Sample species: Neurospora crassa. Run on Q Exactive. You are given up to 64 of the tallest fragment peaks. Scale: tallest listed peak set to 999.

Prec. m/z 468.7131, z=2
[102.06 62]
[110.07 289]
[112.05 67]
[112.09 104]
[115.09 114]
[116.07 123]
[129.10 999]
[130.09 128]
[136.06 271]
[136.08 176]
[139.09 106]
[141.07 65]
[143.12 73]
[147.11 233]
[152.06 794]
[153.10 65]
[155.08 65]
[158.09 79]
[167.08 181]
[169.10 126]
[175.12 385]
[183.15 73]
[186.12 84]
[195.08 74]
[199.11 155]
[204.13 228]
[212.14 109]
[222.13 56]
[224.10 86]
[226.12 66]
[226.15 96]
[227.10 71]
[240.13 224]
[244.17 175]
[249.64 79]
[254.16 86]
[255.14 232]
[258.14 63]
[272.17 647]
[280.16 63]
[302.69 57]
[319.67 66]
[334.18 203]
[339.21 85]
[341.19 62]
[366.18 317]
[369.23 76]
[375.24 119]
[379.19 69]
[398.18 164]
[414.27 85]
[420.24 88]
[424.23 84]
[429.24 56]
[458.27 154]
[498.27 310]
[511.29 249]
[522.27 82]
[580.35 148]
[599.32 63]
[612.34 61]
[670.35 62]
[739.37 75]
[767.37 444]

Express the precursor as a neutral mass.
A neutral mass of 935.412 Da follows from (m/z − 1.00728) × 2.

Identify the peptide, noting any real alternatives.
VS[Phospho]ATPEPR 99%

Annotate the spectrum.
272.17 is y2+ | 175.12 is y1+ | 498.27 is y4+ | 255.14 is y2-NH3+ | 240.13 is b3-H3PO4+ | 169.10 is b2-H3PO4+ | 112.09 is R-NH3 immonium | 254.16 is y2-H2O+ | 158.09 is y1-NH3+ | 249.64 is y4++ | 739.37 is y7-H3PO4+ | 599.32 is y5+ | 670.35 is y6+ | 102.06 is E immonium | 341.19 is b4-H3PO4+

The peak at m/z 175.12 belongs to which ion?
It is y1+ at m/z 175.12: the last residue (R), charge 1+.

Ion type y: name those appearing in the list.
y1, y2, y4, y5 and y6.

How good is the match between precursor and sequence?
The m/z calculates to 468.7130, so the error is +0.3 ppm.